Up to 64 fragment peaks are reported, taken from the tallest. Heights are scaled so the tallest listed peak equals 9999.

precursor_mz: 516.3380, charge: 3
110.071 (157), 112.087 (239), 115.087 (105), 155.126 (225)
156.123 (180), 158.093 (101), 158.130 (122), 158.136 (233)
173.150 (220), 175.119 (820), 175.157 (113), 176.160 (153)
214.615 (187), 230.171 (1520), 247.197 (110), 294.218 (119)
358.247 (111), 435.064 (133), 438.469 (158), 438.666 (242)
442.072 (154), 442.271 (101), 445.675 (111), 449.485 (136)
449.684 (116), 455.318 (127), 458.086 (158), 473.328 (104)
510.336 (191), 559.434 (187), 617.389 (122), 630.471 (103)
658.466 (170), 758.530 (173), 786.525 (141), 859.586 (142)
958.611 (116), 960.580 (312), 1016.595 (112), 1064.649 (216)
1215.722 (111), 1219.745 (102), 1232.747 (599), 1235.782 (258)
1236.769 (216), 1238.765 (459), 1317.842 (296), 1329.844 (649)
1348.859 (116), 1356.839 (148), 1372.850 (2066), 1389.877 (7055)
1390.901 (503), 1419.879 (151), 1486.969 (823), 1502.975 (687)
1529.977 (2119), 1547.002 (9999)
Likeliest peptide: [TMT6plex]-K[TMT6plex]AGATAGK[TMT6plex]R, highly likely, 90%
Modified residues: a TMT 6/10/11-plex tag on the N-terminus, a TMT 6/10/11-plex tag on K1 and a TMT 6/10/11-plex tag on K8
Theoretical neutral mass: 1545.9923 Da
Explained intensity: 41%
Protein: Histone H1.3 (H1-3, P16402)
Location: 26-34
Taxon: Homo sapiens
Residues whose order the peaks leave open: T5-A6, G7-K8
Marked peaks: y_1 +R = 175.119 | y_8 = 960.580 | b_1²⁺ +[TMT6plex]-K[TMT6plex] = 294.218 | b_2 +A = 658.466 | b_3²⁺ +G = 358.247 | b_4 +A = 786.525 | b_6 +TA = 958.611 | y_1-NH3 = 158.093 | a_1 = 559.434 | a_2 = 630.471 | a_4 = 758.530 | prec-H2O³⁺ = 510.336 | prec = 1547.002 | immonium R-NH3 = 112.087 | intact tag = 230.171

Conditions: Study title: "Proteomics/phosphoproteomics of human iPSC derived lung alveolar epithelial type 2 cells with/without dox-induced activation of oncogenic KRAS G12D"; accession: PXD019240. Source species: Homo sapiens. Conditions of this sample: strain: iPSC line with NKX2-1 GFP and SFTPC tdTomato reporters; material: iPSC-derived alveolar epithelial type 2 cells; genotype: doxycycline-inducible KRAS G12D in AAVS1; extract: phosphopeptide enrichment; tmt mix: doxycycline vs vehicle. Peptides were generated by digestion with trypsin. Note that the instrument was Q Exactive HF-X. These are deconvoluted peaks, so an ion of higher charge, the precursor included, can appear at its 1+ m/z.